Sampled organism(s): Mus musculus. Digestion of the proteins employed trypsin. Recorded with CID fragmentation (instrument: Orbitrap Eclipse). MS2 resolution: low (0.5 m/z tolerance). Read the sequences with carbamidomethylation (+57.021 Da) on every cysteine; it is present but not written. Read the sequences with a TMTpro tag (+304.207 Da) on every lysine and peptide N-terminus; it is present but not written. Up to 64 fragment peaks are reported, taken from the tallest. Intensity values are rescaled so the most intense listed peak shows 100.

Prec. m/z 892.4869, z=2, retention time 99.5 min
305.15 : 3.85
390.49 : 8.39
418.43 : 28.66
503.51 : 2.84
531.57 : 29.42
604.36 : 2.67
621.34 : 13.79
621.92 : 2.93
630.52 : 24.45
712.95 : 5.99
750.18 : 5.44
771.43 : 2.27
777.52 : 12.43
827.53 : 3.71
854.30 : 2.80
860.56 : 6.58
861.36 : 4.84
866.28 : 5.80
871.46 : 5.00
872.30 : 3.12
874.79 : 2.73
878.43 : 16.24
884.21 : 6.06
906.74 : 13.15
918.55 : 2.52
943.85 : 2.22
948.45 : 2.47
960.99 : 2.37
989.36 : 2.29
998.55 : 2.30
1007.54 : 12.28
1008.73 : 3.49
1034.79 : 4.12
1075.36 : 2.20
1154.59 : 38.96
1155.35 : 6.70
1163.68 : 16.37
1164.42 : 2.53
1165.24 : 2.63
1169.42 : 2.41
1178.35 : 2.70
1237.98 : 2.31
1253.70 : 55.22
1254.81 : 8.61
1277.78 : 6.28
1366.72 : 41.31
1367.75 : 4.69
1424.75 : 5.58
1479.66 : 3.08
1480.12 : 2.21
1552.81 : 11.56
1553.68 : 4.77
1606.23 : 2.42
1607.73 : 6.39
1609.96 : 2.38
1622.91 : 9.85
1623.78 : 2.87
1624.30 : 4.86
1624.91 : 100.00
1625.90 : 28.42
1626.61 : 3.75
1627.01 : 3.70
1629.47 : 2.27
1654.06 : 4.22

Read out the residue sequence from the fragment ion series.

The precursor, m/z 892.4869 with charge state 2+, has neutral mass 1782.959 Da.

The y ions, taken from the C-terminus, build up from water plus a proton (19.018):
y 621.34: +602.32 = a gap that this step does not resolve
y 878.43: +257.09 = maybe A + W, or C(+57.02) + P, or E + Q, or R + T; order not shown
y 1007.54: +129.11 = E
y 1154.59: +147.05 = F
y 1253.70: +99.11 = V
y 1366.72: +113.02 = L/I
The whole peptide (MH+) lies 417.25 above the last y ion, matching L/I with the terminal +304.21

The b series goes from the N-terminus, and its starting value is a proton (1.007):
b1 418.43: +417.42 = L/I with the terminal +304.21
b2 531.57: +113.14 = L/I
b3 630.52: +98.95 = V
b4 777.52: +147.00 = F
b5 906.74: +129.22 = E
b6 1034.79: +128.05 = Q
b7 1163.68: +128.89 = E
b8 1277.78: +114.10 = N
b9 1424.75: +146.97 = F
b10 1552.81: +128.06 = Q
b11 1609.96: +57.15 = G
MH+ minus water minus the last b ion: 156.00 = R

This spectrum was matched to LIVFEQENFQGR, which has a computed mass of 1782.959 Da. Caveat: nothing in these steps tells L from I.

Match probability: 0.99
Ions assigned: {"621.34": "y5", "878.43": "y7", "1007.54": "y8", "1154.59": "y9", "1253.70": "y10", "1366.72": "y11", "418.43": "b1", "531.57": "b2", "630.52": "b3", "777.52": "b4", "906.74": "b5", "1034.79": "b6", "1163.68": "b7", "1277.78": "b8", "1424.75": "b9", "1552.81": "b10", "1609.96": "b11", "604.36": "y5-NH3", "860.56": "y7-H2O", "390.49": "a1", "503.51": "a2", "1008.73": "y8 13C", "1254.81": "y10 13C", "1367.75": "y11 13C", "1553.68": "b10 13C"}